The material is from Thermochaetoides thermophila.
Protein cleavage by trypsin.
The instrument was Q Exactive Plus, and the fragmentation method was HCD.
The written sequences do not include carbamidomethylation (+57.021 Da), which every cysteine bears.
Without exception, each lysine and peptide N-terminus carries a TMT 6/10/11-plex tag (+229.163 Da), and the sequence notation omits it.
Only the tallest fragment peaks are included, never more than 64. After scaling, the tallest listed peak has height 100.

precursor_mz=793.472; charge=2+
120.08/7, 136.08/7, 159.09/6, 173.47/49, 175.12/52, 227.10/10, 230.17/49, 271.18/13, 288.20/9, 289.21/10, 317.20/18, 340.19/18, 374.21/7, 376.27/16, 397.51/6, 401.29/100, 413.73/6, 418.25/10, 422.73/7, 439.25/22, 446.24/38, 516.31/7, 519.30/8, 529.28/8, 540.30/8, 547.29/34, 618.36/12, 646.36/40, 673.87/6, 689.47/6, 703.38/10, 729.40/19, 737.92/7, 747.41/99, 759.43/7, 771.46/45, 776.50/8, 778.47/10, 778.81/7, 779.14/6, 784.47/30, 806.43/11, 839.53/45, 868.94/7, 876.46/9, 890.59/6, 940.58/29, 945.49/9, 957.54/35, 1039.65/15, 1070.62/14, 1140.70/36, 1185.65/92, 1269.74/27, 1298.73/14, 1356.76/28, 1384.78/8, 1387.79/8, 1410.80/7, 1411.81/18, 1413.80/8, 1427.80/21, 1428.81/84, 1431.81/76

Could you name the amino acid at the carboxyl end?
R, arginine.

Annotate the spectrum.
175.12: y1+
230.17: intact tag
271.18: y2-NH3+
288.20: y2+
289.21: a1+
317.20: b1+
401.29: y3+
418.25: a2+
439.25: internal PLID
446.24: b2+
516.31: y4+
519.30: a3+
529.28: b3-H2O+
547.29: b3+
618.36: a4+
646.36: b4+
729.40: b5-H2O+
747.41: b5+
784.47: precursor-H2O++
839.53: y7+
940.58: y8+
957.54: b7+
1039.65: y9+
1070.62: b8+
1140.70: y10+
1185.65: b9+
1269.74: y11+
1298.73: b10+
1411.81: b11+

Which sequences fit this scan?
SETVTPLIDILR [99%]

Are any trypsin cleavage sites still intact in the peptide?
No missed sites.

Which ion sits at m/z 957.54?
m/z 957.54 corresponds to b7+, i.e. the first 7 residues (SETVTPL), charge 1+.